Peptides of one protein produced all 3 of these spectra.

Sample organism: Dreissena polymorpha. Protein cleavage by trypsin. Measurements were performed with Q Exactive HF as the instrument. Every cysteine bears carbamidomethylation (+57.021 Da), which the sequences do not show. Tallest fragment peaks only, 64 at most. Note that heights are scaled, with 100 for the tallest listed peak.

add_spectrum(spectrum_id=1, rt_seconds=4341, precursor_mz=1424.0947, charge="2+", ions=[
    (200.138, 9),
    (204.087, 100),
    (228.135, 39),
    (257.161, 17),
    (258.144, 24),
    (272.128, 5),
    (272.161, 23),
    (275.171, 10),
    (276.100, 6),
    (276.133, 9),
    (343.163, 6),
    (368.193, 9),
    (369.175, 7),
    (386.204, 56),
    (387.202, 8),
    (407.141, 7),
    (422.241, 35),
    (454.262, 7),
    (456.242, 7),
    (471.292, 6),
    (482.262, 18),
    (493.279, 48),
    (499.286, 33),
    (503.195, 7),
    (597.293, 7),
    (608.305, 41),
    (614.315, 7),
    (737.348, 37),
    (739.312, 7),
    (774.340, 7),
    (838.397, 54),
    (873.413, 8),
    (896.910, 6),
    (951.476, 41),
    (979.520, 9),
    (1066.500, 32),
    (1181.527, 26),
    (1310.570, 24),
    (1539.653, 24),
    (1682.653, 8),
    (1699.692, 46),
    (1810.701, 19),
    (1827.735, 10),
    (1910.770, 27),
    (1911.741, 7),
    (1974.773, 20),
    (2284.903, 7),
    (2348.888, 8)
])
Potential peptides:
#1 SALNIDCVM[Oxidation]QCNDEDDLTEDAFQK (prob. 0.99)
Peak labels: 200.138 internal LN-CO; 228.135 internal LN; 257.161 y2-H2O; 258.144 y2-NH3; 272.161 b3; 275.171 y2; 276.100 internal M[Oxidation]Q; 276.133 internal FQ; 343.163 internal NID; 368.193 b4-H2O; 369.175 b4-NH3; 386.204 b4; 407.141 internal CVM[Oxidation]; 422.241 y3; 456.242 internal LNID; 471.292 a5; 482.262 b5-NH3; 493.279 y4; 499.286 b5; 503.195 internal NIDC; 597.293 b6-NH3; 608.305 y5; 614.315 b6; 737.348 y6; 774.340 b7; 838.397 y7; 873.413 b8; 951.476 y8; 1066.500 y9; 1181.527 y10; 1310.570 y11; 1539.653 y13; 1682.653 y14-NH3; 1699.692 y14; 1810.701 y15-NH3; 1827.735 y15; 1910.770 y16-CH4SO; 1974.773 y16; 2284.903 y19-CH4SO; 2348.888 y19

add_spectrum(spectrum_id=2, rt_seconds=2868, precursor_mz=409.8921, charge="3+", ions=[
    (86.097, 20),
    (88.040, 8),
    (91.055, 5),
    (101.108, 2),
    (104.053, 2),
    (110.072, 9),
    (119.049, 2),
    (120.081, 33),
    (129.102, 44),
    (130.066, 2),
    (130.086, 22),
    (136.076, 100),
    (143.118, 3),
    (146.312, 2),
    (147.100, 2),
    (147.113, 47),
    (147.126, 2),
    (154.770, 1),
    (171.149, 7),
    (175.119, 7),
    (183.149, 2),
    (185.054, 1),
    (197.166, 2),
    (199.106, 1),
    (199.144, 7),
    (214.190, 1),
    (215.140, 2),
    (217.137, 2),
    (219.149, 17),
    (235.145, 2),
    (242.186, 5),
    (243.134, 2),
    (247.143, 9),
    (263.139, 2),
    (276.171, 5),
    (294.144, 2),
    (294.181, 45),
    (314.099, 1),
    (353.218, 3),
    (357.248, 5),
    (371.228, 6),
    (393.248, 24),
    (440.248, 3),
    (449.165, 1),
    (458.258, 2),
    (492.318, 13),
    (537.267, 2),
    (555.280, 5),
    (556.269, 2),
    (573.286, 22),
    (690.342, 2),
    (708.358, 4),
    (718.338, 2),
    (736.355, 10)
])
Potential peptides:
#1 KLESDYVVFK (prob. 0.99)
Peak labels: 86.097 Imm-L/I; 88.040 Imm-D; 101.108 a1; 120.081 Imm-F; 129.102 y1-H2O; 130.086 y1-NH3; 136.076 Imm-Y; 147.113 y1; 171.149 internal VV-CO; 199.144 internal VV; 214.190 a2; 215.140 internal LE-CO; 219.149 internal VF-CO; 235.145 internal YV-CO; 242.186 b2; 243.134 internal LE; 247.143 internal VF; 263.139 internal YV; 276.171 y2-H2O; 294.181 y2; 353.218 b3-H2O; 371.228 b3; 393.248 y3; 440.248 b4-H2O; 458.258 b4; 492.318 y4; 555.280 b5-H2O; 573.286 b5; 708.358 a6; 718.338 b6-H2O; 736.355 b6

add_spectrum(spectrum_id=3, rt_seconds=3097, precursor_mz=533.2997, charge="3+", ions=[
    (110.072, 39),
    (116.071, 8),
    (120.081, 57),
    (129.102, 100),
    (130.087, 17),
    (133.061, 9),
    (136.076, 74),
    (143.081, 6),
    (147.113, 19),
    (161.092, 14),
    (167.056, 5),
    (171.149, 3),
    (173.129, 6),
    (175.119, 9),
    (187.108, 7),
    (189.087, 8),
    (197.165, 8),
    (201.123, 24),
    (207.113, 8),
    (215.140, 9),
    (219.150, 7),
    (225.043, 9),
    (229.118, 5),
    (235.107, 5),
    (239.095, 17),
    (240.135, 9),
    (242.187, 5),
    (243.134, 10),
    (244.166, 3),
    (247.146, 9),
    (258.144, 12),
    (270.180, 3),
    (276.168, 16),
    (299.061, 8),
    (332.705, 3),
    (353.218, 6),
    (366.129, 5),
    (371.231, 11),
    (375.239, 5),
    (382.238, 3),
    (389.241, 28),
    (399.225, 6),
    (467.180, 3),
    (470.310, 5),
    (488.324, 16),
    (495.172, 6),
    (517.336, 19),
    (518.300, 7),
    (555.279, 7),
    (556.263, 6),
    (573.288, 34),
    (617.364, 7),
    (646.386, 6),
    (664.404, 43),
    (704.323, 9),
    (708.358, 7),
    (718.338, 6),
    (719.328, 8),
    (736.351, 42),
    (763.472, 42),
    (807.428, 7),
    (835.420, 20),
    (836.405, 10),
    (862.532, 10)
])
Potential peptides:
#1 KLESDYVVFKIEK (prob. 0.99)
Peak labels: 120.081 Imm-F; 129.102 y1-H2O; 130.087 y1-NH3; 136.076 Imm-Y; 147.113 y1; 215.140 internal LE-CO; 219.150 internal VF-CO; 242.187 b2; 243.134 internal LE; 247.146 internal VF; 258.144 y2-H2O; 276.168 internal FK; 332.705 y5++; 353.218 b3-H2O; 366.129 internal SDY; 371.231 b3; 375.239 internal VFK; 382.238 y6++; 389.241 y3; 488.324 internal VFKI; 495.172 internal ESDY; 517.336 y4; 518.300 internal FKIE; 555.279 b5-H2O; 556.263 b5-NH3; 573.288 b5; 646.386 y5-H2O; 664.404 y5; 708.358 a6; 718.338 b6-H2O; 719.328 b6-NH3; 736.351 b6; 763.472 y6; 807.428 a7; 835.420 b7; 862.532 y7

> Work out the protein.
ADF-H domain-containing protein (DPMN_093834, A0A9D4R1D6).

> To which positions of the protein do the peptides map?
KLESDYVVFK (23-32), KLESDYVVFKIEK (23-35), SALNIDCVMQCNDEDDLTEDAFQK (105-128).

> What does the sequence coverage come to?
37 of 132 amino acid residues (28%).